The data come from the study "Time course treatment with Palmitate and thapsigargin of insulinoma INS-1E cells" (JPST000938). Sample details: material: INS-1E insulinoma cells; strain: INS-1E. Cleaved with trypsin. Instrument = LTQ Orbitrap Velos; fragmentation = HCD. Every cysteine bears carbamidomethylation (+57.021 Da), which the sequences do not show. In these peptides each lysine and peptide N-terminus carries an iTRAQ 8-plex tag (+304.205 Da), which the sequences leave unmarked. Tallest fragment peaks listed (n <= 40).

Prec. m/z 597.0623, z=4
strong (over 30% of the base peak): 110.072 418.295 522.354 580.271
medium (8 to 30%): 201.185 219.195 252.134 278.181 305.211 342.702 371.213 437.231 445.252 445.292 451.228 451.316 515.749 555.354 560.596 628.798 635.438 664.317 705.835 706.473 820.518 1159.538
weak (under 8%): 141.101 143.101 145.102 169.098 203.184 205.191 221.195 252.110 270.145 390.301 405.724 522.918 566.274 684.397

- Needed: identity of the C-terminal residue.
  Lysine, written K.

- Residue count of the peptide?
  The peptide is 16 residues long.

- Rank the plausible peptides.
  IHEGCEEPATHNALAK (0.99)

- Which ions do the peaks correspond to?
  imm. H (110.07), int. PA-28 (141.10), int. PA (169.10), int. HN (252.11), int. PAT-18 (252.13), int. PAT (270.15), b2^2+ (278.18), whole tag (305.21), b3^2+ (342.70), b4^2+ (371.21), a1 (390.30), b1 (418.30), b5^2+ (451.23), y1 (451.32), b6^2+ (515.75), y2 (522.35), b2 (555.35), b12^3+ (560.60), b7^2+ (580.27), b8^2+ (628.80), y3 (635.44), b9^2+ (664.32), b3 (684.40), b10-18^2+ (705.84), y4 (706.47), y5 (820.52), b7 (1159.54)